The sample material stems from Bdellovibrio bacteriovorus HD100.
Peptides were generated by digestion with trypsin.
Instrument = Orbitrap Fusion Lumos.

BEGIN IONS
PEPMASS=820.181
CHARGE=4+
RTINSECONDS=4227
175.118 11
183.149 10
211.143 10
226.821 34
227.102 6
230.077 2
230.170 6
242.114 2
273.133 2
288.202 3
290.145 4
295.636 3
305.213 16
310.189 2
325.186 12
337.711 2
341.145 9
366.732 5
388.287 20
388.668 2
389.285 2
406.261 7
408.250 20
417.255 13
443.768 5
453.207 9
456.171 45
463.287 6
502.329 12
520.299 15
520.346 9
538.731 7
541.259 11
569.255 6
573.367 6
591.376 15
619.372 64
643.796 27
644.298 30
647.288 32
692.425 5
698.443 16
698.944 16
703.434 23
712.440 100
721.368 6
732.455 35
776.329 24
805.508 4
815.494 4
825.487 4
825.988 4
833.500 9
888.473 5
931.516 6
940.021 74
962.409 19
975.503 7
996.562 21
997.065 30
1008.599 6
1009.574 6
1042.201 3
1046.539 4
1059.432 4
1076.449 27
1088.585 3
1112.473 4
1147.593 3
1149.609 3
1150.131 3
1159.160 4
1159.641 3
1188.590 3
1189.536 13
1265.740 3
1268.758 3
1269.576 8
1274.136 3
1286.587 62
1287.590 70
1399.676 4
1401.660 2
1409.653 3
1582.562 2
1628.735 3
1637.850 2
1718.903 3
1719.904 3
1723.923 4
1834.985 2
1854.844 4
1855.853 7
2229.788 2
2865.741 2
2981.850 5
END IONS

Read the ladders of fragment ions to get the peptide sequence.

Precursor m/z 820.181 at 4+ works out to 3276.695 Da neutral mass.

Series: y; read from: C-terminus; start: water plus a proton (19.018):
y1 175.118: +156.100 = R
y2 290.145: +115.027 = D
y3 453.207: +163.062 = Y
y5 647.288: +194.081 = perhaps G + H (order unknown)
y6 776.329: +129.041 = E
y7 962.409: +186.080 = W
y8 1076.449: +114.040 = N
y9 1189.536: +113.087 = L/I
y10 1286.587: +97.051 = P
y11 1399.676: +113.089 = L/I
y13 1628.735: +229.059 = perhaps D + N (order unknown)
y15 1854.844: +226.109 = perhaps E + P (order unknown)
Last y ion to whole peptide (MH+): 1422.86 = a gap, left open

Here is the b series, read from the N-terminus and starting from a proton (1.007):
b1 406.261: +405.254 = T with the terminal +304.21
b(n) 520.299: +114.038 = perhaps N, or G + G
b(n) 619.372: +99.073 = V
b(n) 732.455: +113.083 = L/I
b(n) 833.500: +101.045 = T

The complement of y 1854.844 lies 590.37 from b 833.500: a gap, left open

Result: [TMTpro]-T[114.038 Da]VLT[590.37 Da][226.109 Da][229.059 Da]LPLNWE[194.081 Da]YDR, incomplete where a mass is shown. Leu and Ile weigh the same, so both are written L.

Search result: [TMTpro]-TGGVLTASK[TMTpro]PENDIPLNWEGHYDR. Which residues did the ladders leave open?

114.038 = GG (calculated 114.043)
590.37 = ASK[TMTpro] (calculated 590.371)
226.109 = PE (calculated 226.095)
229.059 = ND (calculated 229.070)
194.081 = GH (calculated 194.080)
Whole peptide: calculated 3276.702 Da, measured 3276.695.

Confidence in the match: firm, 99%
Assigned peaks:
712.440	b(9)(2+)
940.021	b(13)(2+)
1287.590	y(10) 13C
619.372	b(4)
1286.587	y(10)
456.171	internal-PEND
732.455	b(5)
647.288	y(5)
644.298	y(10)(2+) 13C
997.065	b(14)(2+) 13C
643.796	y(10)(2+)
1076.449	y(8)
776.329	y(6)
703.434	b(9)-H2O(2+)
996.562	b(14)(2+)
962.409	y(7)
305.213	intact tag
520.299	b(3)
591.376	a(4)
1189.536	y(9)
325.186	internal-PLN
175.118	y(1)
183.149	internal-IP-CO
211.143	internal-IP
453.207	y(3)
833.500	b(6)
341.145	internal-PEN
538.731	y(8)(2+)
1855.853	y(15) 13C
406.261	b(1)
227.102	internal-PE
931.516	b(13)-NH3(2+)
569.255	internal-PENDI
692.425	internal-TASK[TMTpro]
825.988	b(11)(2+) 13C
1059.432	y(8)-NH3
1399.676	y(11)
805.508	a(6)
815.494	b(6)-H2O
825.487	b(11)(2+)
1854.844	y(15)
290.145	y(2)
295.636	y(4)(2+)
1150.131	b(17)-NH3(2+)
1628.735	y(13)
388.668	y(6)(2+)
230.077	internal-ND